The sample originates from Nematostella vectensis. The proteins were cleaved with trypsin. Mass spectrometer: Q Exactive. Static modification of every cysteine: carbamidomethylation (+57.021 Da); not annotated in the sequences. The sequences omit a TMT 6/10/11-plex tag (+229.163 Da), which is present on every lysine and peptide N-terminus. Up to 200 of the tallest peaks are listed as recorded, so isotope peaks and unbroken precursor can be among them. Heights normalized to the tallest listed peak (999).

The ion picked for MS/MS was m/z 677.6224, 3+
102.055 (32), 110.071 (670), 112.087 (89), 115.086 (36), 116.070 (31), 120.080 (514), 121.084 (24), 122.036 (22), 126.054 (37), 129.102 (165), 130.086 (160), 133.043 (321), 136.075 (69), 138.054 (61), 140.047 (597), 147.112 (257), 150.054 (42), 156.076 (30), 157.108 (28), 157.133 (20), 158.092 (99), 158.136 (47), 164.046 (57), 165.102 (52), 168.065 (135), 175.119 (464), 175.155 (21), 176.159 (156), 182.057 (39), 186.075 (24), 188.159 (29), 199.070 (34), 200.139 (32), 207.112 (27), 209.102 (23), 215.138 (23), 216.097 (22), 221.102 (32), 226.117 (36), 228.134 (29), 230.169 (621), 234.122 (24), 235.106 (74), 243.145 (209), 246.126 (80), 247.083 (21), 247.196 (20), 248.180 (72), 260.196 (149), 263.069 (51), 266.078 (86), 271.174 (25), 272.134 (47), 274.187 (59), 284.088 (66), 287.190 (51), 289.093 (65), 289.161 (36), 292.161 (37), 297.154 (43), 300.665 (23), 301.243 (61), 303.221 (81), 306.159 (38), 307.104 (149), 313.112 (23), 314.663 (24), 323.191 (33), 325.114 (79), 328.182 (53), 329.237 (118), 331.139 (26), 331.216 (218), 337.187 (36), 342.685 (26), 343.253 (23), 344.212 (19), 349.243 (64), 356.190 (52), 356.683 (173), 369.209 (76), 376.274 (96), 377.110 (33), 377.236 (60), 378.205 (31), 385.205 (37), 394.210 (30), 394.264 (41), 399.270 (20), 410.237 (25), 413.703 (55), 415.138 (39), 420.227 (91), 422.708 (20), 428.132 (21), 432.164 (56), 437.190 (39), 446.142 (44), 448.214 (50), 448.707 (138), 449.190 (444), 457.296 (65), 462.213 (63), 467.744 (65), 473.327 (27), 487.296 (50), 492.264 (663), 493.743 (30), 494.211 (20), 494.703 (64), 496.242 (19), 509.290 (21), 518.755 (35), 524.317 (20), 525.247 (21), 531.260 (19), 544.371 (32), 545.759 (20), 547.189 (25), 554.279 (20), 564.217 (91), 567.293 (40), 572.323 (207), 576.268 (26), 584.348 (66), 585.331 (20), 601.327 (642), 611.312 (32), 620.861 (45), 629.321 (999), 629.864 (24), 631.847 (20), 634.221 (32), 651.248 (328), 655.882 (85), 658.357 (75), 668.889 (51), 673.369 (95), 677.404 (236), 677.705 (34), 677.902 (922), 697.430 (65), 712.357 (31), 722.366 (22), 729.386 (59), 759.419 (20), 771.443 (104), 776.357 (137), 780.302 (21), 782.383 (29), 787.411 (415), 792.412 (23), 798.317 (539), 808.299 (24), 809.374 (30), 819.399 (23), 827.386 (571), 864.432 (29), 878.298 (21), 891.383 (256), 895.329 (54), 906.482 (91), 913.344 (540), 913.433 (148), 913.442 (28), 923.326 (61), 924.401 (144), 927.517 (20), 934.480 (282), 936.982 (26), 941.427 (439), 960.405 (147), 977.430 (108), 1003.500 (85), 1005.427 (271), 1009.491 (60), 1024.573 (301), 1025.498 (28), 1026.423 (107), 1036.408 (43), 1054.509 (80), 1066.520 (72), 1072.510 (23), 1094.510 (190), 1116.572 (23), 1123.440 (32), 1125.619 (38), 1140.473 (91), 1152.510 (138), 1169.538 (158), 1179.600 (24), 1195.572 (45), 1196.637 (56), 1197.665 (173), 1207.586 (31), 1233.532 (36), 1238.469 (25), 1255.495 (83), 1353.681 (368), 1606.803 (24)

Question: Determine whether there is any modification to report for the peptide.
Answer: Yep: oxidation on M4.

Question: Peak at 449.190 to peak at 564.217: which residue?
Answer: That is a gap of 115.027, so it matches aspartate (D) (residue mass 115.027).

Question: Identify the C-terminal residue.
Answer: Arginine, R.

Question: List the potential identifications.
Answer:
  FDHM(+15.99)DNLDFSDCNR, probability 99%

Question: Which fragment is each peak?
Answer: 110.071 immonium H; 112.087 immonium R-NH3; 120.080 immonium F; 121.084 immonium F 13C; 133.043 immonium C(cam); 157.108 y1-H2O; 158.092 y1-NH3; 175.119 y1; 200.139 int. NL-CO; 207.112 int. FS-CO; 228.134 int. NL; 230.169 intact tag; 235.106 int. FS; 263.069 int. M(+15.99)D; 272.134 y2-NH3; 289.161 y2; 306.159 b3-H2O^2; 349.243 a1; 377.110 int. M(+15.99)DN; 377.236 b1; 432.164 y3-NH3; 437.190 b5-H2O^2; 449.190 y3; 492.264 b2; 494.211 b6-H2O^2; 494.703 b6-NH3^2; 547.189 y4-NH3; 564.217 y4; 601.327 a3; 611.312 b3-H2O; 629.321 b3; 634.221 y5-NH3; 651.248 y5; 712.357 b4-CH4SO; 776.357 b4; 780.302 y6-H2O; 798.317 y6; 827.386 b5-CH4SO; 891.383 b5; 895.329 y7-H2O; 913.344 y7; 941.427 b6-CH4SO; 977.430 a6; 1005.427 b6; 1026.423 y8; 1054.509 b7-CH4SO; 1123.440 y9-NH3; 1140.473 y9; 1169.538 b8-CH4SO; 1233.532 b8; 1238.469 y10-NH3; 1255.495 y10

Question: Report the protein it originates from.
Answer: JmjC domain-containing protein (NEMVEDRAFT_v1g172835, A7SPF6), residues 278 to 291.